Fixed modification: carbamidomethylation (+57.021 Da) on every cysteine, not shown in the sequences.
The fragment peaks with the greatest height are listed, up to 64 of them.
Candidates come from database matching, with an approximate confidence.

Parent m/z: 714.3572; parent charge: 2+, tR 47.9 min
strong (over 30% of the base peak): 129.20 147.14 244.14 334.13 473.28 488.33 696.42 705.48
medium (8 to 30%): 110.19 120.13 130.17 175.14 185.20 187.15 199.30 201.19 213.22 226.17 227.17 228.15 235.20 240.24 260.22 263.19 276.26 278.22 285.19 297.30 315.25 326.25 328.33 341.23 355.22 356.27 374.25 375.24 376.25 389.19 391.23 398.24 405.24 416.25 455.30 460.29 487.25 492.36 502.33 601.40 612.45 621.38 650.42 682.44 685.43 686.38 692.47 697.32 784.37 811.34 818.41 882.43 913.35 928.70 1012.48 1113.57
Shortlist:
* ADKTVEYETLMK - very strong, 99%
Calculated monoisotopic mass: 1426.7014 Da; Explained intensity: 33%; Bond coverage: 10 of 11
Interpreted peaks: 129.20 (y_1-H2O), 147.14 (y_1), 187.15 (b_2), 260.22 (y_2-H2O), 278.22 (y_2), 315.25 (b_3), 374.25 (y_3-NH3), 391.23 (y_3), 398.24 (b_4-H2O), 416.25 (b_4), 487.25 (a_5), 492.36 (y_4), 621.38 (y_5), 705.48 (precursor-H2O++), 784.37 (y_6), 913.35 (y_7), 1012.48 (y_8), 1113.57 (y_9)

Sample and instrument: The sample originates from Salmonella phage SPN3US. The sample: material: cells; medium: M9CA medium with glucose. Peptides were produced with trypsin as the protease. For these measurements the instrument was Orbitrap Fusion Lumos. The fragment scans are low resolution (about ±0.5 m/z).